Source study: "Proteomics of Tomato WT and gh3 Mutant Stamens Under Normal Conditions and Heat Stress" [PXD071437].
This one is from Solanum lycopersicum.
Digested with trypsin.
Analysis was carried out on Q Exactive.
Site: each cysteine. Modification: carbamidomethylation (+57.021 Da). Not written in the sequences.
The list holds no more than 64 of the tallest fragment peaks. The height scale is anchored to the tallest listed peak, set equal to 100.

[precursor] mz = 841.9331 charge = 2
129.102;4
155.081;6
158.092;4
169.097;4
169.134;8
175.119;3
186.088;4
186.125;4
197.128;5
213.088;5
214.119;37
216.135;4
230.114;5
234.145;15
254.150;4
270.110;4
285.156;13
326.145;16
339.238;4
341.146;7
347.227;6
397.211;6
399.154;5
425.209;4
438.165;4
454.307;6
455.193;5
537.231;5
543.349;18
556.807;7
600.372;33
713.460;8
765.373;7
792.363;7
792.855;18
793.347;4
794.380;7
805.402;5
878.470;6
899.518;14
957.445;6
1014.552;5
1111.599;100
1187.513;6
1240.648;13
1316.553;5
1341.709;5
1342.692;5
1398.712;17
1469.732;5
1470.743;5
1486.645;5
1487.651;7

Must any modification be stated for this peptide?
Negative.

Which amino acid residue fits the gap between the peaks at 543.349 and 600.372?
Observed difference: 57.023. Matching residue: glycine (G). Residue mass: 57.021.

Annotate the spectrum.
y2 +SK	234.145
y3 +I	347.227
y5 +PV	543.349
y6 +G	600.372
y7 +L	713.460
y9 +AD	899.518
y10 +D	1014.552
y11 +P	1111.599
y12 +E	1240.648
y13 +T	1341.709
y14 +G	1398.712
y15 +A	1469.732
b2 +VN	214.119
b3 +A	285.156
y1-18	129.102
y2-18	216.135
b5-18	425.209
a2	186.125
internal GP	155.081
internal NA-28	158.092
internal NA	186.088
internal PD	213.088
internal AGT	230.114
internal PDAD	399.154
y15 13C	1470.743

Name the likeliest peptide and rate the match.
1. VNAGTEPDADLGPVISK, probability 99%
Probable co-eluting peptide: VPGLEDDYGQEAAYR, charge 2, m/z 841.89; its peaks: y1 175.119, b2 197.128, b3 254.150, y7 794.380, y8 957.445, y13 1486.645